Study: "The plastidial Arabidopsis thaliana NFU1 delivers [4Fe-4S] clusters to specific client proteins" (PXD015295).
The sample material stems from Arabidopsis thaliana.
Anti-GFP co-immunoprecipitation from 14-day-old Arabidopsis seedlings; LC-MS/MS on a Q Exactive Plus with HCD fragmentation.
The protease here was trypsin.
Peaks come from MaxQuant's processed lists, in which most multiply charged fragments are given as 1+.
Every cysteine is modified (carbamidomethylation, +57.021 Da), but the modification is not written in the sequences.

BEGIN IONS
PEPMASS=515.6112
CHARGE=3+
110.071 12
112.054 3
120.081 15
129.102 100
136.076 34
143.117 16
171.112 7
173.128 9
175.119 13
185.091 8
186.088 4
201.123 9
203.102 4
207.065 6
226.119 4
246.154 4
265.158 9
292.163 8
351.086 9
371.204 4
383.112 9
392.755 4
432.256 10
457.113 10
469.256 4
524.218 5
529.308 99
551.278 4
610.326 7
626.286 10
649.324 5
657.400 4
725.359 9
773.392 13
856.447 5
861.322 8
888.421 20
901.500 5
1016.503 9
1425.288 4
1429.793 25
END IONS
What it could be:
  DPARADVYKPSLGR, firm
Mods: none
Molecular formula: C67H109N21O21
Monoisotopic mass: 1543.8107 Da
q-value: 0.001
Specificity: one end was not made by the enzyme
Order not shown by the fragments: P2-D6, S11-G13
Matched peaks: 136.076: imm Y | 143.117: int LG-CO | 171.112: int LG | 173.128: int SL-CO | 175.119: y1 | 185.091: a2 | 201.123: int SL | 265.158: y5 2+ | 292.163: int YK | 432.256: y4 | 529.308: y5 | 610.326: int PARADV | 626.286: b6 | 657.400: y6 | 725.359: b7 | 888.421: b8 | 1016.503: b9 | 1429.793: y13